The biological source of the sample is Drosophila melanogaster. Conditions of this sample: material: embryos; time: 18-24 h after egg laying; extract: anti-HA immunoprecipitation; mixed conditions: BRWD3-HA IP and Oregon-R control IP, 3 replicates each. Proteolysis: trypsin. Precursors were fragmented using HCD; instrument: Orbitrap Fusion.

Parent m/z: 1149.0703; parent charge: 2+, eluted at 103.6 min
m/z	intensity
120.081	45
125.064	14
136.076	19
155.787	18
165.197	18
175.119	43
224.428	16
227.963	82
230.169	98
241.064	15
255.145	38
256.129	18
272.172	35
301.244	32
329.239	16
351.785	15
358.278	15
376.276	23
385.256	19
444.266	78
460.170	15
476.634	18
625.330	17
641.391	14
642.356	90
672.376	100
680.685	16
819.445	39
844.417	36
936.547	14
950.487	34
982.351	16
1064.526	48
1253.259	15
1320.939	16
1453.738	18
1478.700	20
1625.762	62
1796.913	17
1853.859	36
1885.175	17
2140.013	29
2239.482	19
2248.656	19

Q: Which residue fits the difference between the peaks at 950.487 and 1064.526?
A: The match is asparagine (N): gap 114.039, residue mass 114.043.

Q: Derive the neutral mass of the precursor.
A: 2296.126 Da. Working: subtract the proton mass 1.00728 from the m/z, then multiply by 2.

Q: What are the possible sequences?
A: (tmt)-VDLDFMNFLESDQELPR
Match probability: 99%

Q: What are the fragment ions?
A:
m/z 120.081: imm(F)
m/z 175.119: y1
m/z 230.169: tag ion
m/z 255.145: y2-NH3
m/z 272.172: y2
m/z 301.244: a1
m/z 329.239: b1
m/z 385.256: y3
m/z 444.266: b2
m/z 460.170: int. ESDQ
m/z 625.330: y5-NH3
m/z 642.356: y5
m/z 672.376: b4
m/z 819.445: b5
m/z 844.417: y7
m/z 950.487: b6
m/z 1064.526: b7
m/z 1478.700: y12
m/z 1625.762: y13
m/z 1853.859: y15

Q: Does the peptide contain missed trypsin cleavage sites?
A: Zero missed sites.

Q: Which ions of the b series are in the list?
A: b1, b2, b4, b5, b6 and b7.